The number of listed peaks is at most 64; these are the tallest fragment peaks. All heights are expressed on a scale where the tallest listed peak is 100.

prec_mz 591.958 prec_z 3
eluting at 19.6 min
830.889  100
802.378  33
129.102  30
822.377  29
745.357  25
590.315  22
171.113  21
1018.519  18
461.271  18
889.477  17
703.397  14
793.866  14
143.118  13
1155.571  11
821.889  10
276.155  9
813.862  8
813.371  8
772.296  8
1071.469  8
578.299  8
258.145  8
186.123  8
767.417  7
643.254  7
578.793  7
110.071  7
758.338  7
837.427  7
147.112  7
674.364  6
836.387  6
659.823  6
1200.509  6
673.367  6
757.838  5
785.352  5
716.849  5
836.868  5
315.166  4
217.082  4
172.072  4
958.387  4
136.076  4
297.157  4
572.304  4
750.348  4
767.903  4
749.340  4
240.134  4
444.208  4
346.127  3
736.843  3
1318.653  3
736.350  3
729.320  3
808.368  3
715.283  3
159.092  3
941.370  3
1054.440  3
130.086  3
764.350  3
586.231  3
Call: LGNGNYHEWIEGKEK (0.99)
Mods: none | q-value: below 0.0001 | Protein match: Glycosyl hydrolase family 109 protein 1 (Amuc_0017, B2UL75) | Organism: Akkermansia muciniphila | Precursor neutral mass: 1772.852 Da | Residues whose order the peaks leave open: G12-K13
Peak annotations: 147.112 (y1) | 276.155 (y2) | 461.271 (y4) | 590.315 (y5) | 703.397 (y6) | 889.477 (y7) | 1018.519 (y8) | 1155.571 (y9) | 578.299 (y9 2+) | 1318.653 (y10) | 659.823 (y10 2+) | 716.849 (y11 2+) | 745.357 (y12 2+) | 802.378 (y13 2+) | 830.889 (y14 2+) | 171.113 (b2) | 1071.469 (b9) | 129.102 (y1-H2O) | 130.086 (y1-NH3) | 258.145 (y2-H2O) | 572.304 (y5-H2O) | 736.350 (y12-H2O 2+) | 736.843 (y12-NH3 2+) | 793.866 (y13-NH3 2+) | 821.889 (y14-H2O 2+) | 822.377 (y14-NH3 2+) | 1054.440 (b9-NH3) | 143.118 (a2) | 172.072 (internal GN) | 186.123 (internal GK) | 297.157 (internal EGK-H2O) | 315.166 (internal EGK) | 444.208 (internal EGKE) | 110.071 (immonium H) | 136.076 (immonium Y) | 159.092 (immonium W)

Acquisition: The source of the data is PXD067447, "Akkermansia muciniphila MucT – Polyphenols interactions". Origin (species): Akkermansia muciniphila ATCC BAA-835. Digested with trypsin. MS instrument: Orbitrap Exploris 480 | fragmentation: HCD.